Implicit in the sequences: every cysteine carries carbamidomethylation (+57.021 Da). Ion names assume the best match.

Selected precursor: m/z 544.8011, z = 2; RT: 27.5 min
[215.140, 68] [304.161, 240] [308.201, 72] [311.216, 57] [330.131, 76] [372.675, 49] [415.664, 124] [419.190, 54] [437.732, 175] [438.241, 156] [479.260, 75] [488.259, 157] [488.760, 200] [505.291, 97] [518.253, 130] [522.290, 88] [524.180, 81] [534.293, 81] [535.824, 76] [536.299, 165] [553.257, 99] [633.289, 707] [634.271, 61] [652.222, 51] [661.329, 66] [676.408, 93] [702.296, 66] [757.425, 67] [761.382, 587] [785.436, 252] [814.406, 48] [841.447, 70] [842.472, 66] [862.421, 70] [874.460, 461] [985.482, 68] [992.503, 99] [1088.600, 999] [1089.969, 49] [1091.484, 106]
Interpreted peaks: 215.140 [b2] | 304.161 [y2] | 330.131 [int DVD] | 372.675 [y6-17^2] | 419.190 [y3] | 437.732 [y7^2] | 479.260 [y8-18^2] | 488.259 [y8^2] | 518.253 [y4] | 633.289 [y5] | 761.382 [y6] | 785.436 [b7] | 874.460 [y7] | 1088.600 [prec]
Call: LTLKDVDER
Certainty: 0.99
Modifications: none; Formula: C46H81N13O17; Theoretical neutral mass: 1087.5873 Da; Error: +0.3 ppm; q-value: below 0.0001; Neutral mass: 1087.588 Da; Order taken from the database: E8-R9

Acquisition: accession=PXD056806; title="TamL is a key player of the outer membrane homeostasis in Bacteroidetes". The specimen is from Flavobacterium johnsoniae. Conditions of this sample: medium: CYE medium. Cleavage enzyme: trypsin. Run on timsTOF Pro.